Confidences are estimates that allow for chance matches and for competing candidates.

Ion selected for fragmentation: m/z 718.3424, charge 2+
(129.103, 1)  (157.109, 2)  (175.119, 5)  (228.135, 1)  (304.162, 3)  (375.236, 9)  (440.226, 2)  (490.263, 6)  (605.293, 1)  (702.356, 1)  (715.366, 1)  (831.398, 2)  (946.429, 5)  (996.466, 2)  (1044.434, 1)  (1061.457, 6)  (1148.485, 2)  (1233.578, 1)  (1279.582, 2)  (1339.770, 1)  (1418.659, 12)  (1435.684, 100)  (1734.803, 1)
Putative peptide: RGPEYVEDDSIR [99%]
Calculated mass: 1434.6739 Da; Precursor mass error: -2.6 ppm; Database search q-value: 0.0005; Protein's organism: Sordaria macrospora; Neutral mass: 1434.670 Da
Annotated peaks: 175.119 = y1, 375.236 = y3, 490.263 = y4, 605.293 = y5, 996.466 = y8, 1279.582 = y11, 440.226 = b4, 702.356 = b6, 831.398 = b7, 946.429 = b8, 1061.457 = b9, 1148.485 = b10, 157.109 = y1-18, 1044.434 = b9-17, 1435.684 = precursor

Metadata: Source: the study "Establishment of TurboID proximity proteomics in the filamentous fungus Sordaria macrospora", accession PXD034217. Biological source: Sordaria macrospora. Proteolysis: trypsin. Instrument: Q Exactive HF. Fragment m/z values are singly charged equivalents where a charge could be assigned, and as recorded otherwise.